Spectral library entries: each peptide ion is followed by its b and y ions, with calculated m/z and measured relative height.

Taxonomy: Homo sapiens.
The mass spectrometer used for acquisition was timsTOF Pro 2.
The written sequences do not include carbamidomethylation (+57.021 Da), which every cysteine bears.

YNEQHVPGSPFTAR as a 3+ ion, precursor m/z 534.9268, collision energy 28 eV
(278.11 | 44) (b2)
(296.17 | 76) (y5++)
(339.68 | 100) (y6++)
(347.20 | 44) (y3)
(386.17 | 83) (b6++)
(407.16 | 49) (b3)
(416.72 | 79) (y8++)
(434.70 | 12) (b7++)
(463.21 | 49) (b8++)
(494.27 | 60) (y4)
(506.73 | 63) (b9++)
(535.21 | 53) (b4)
(591.32 | 88) (y5)
(663.33 | 35) (y12++)
(672.27 | 98) (b5)
(678.36 | 58) (y6)
(714.83 | 55) (b13++)
(720.35 | 70) (y13++)
(735.38 | 61) (y7)
(771.34 | 48) (b6)
(832.43 | 98) (y8)
(925.42 | 29) (b8)
(931.50 | 6) (y9)
(1012.45 | 12) (b9)
(1068.56 | 55) (y10)
(1196.62 | 29) (y11)

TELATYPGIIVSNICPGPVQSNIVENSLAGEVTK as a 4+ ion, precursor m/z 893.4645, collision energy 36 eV
(344.18 | 36) (b3)
(347.23 | 63) (y3)
(415.22 | 30) (b4)
(459.75 | 72) (y9++)
(476.27 | 62) (y4)
(516.27 | 46) (b5)
(533.29 | 100) (y5)
(573.80 | 79) (y11++)
(604.33 | 98) (y6)
(679.33 | 41) (b6)
(687.37 | 34) (y13++)
(717.41 | 50) (y7)
(776.38 | 52) (b7)
(804.45 | 79) (y8)
(833.40 | 48) (b8)
(918.49 | 51) (y9)
(946.49 | 70) (b9)
(970.01 | 89) (y19++)
(1047.53 | 62) (y10)
(1050.03 | 75) (y20++)
(1059.57 | 69) (b10)
(1146.60 | 43) (y11)
(1158.64 | 36) (b11)
(1163.59 | 77) (y22++)
(1207.10 | 57) (y23++)
(1245.67 | 37) (b12)
(1256.64 | 32) (y24++)
(1259.68 | 32) (y12)
(1359.72 | 6) (b13)
(1472.80 | 23) (b14)
(1632.83 | 49) (b15)
(1670.88 | 6) (y32++)

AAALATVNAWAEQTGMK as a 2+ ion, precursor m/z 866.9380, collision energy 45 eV
(327.20 | 59) (b4)
(335.17 | 63) (y3)
(398.24 | 100) (b5)
(436.22 | 37) (y4)
(499.29 | 36) (b6)
(564.28 | 39) (y5)
(693.32 | 30) (y6)
(712.40 | 69) (b8)
(764.36 | 54) (y7)
(783.44 | 66) (b9)
(950.44 | 78) (y8)
(1021.48 | 56) (y9)
(1040.55 | 45) (b11)
(1135.52 | 35) (y10)
(1169.59 | 39) (b12)
(1234.59 | 61) (y11)
(1335.64 | 53) (y12)
(1406.67 | 34) (y13)

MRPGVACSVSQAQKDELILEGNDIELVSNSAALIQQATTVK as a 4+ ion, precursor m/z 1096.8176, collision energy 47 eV
(288.15 | 31) (b2)
(347.23 | 54) (y3)
(444.76 | 45) (y8++)
(448.28 | 88) (y4)
(501.30 | 47) (y9++)
(519.31 | 49) (y5)
(541.29 | 30) (b5)
(615.86 | 52) (y12++)
(622.80 | 9) (b12++)
(647.37 | 58) (y6)
(672.88 | 30) (y13++)
(686.83 | 51) (b13++)
(716.39 | 33) (y14++)
(772.36 | 40) (b7)
(775.43 | 32) (y7)
(808.39 | 57) (b15++)
(822.47 | 10) (y16++)
(859.39 | 33) (b8)
(872.91 | 41) (b16++)
(888.51 | 100) (y8)
(929.45 | 28) (b17++)
(958.46 | 14) (b9)
(985.99 | 60) (b18++)
(1001.60 | 41) (y9)
(1042.54 | 36) (b19++)
(1045.49 | 11) (b10)
(1072.64 | 33) (y10)
(1107.06 | 47) (b20++)
(1135.57 | 22) (b21++)
(1143.67 | 28) (y11)
(1230.71 | 11) (y12)
(1244.59 | 26) (b12)
(1250.10 | 20) (b23++)
(1306.64 | 30) (b24++)
(1344.75 | 10) (y13)
(1371.17 | 31) (b25++)
(1372.65 | 63) (b13)
(1427.71 | 9) (b26++)
(1431.78 | 23) (y14)
(1477.24 | 21) (b27++)

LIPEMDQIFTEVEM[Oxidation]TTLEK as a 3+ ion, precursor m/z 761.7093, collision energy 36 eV
(324.23 | 51) (b3)
(389.24 | 60) (y3)
(490.29 | 62) (y4)
(591.33 | 44) (y5)
(598.79 | 52) (y10++)
(672.32 | 50) (y11++)
(738.37 | 43) (y6)
(827.40 | 100) (b7)
(867.41 | 41) (y7)
(940.48 | 34) (b8)
(966.48 | 32) (y8)
(1028.98 | 68) (y17++)
(1095.52 | 44) (y9)
(1188.60 | 19) (b10)
(1196.57 | 70) (y10)
(1343.64 | 60) (y11)

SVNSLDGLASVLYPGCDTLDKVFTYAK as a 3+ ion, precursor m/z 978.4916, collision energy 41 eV
(218.15 | 16) (y2)
(301.15 | 53) (b3)
(388.18 | 74) (b4)
(482.26 | 25) (y4)
(501.27 | 31) (b5)
(593.33 | 40) (y10++)
(616.29 | 39) (b6)
(629.33 | 18) (y5)
(673.32 | 27) (b7)
(786.40 | 28) (b8)
(807.90 | 50) (y14++)
(856.49 | 29) (y7)
(857.44 | 34) (b9)
(889.43 | 44) (y15++)
(944.47 | 46) (b10)
(945.97 | 37) (y16++)
(971.52 | 60) (y8)
(995.50 | 39) (y17++)
(1039.02 | 38) (y18++)
(1043.54 | 41) (b11)
(1074.54 | 100) (y19++)
(1131.08 | 55) (y20++)
(1156.62 | 18) (b12)
(1159.59 | 39) (y21++)
(1217.10 | 49) (y22++)
(1273.65 | 21) (y23++)
(1317.16 | 54) (y24++)
(1319.68 | 11) (b13)
(1460.71 | 10) (y12)
(1517.73 | 40) (y13)
(1614.78 | 29) (y14)

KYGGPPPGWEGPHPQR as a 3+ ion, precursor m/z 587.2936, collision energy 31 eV
(252.13 | 87) (b5++)
(292.17 | 44) (b2)
(346.19 | 52) (y6++)
(349.19 | 56) (b3)
(400.23 | 35) (y3)
(503.26 | 62) (b5)
(563.77 | 5) (b11++)
(580.78 | 46) (y10++)
(600.31 | 49) (b6)
(629.31 | 48) (y11++)
(634.34 | 56) (y5)
(677.84 | 62) (y12++)
(680.83 | 66) (b13++)
(691.36 | 51) (y6)
(706.35 | 40) (y13++)
(734.86 | 64) (y14++)
(754.39 | 58) (b8)
(793.38 | 78) (b15++)
(816.39 | 100) (y15++)
(820.41 | 5) (y7)
(940.47 | 34) (b9)
(1006.49 | 19) (y8)
(1069.51 | 13) (b10)
(1126.53 | 48) (b11)
(1160.56 | 35) (y10)
(1257.61 | 39) (y11)

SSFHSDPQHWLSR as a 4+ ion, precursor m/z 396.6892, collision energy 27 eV
(349.69 | 54) (y5++)
(375.24 | 33) (y3)
(462.25 | 57) (y7++)
(546.23 | 5) (b5)
(561.31 | 53) (y4)
(563.28 | 54) (y9++)
(631.80 | 100) (y10++)
(661.26 | 21) (b6)
(698.37 | 48) (y5)
(826.43 | 46) (y6)
(923.48 | 38) (y7)
(1038.51 | 30) (y8)
(1125.54 | 30) (y9)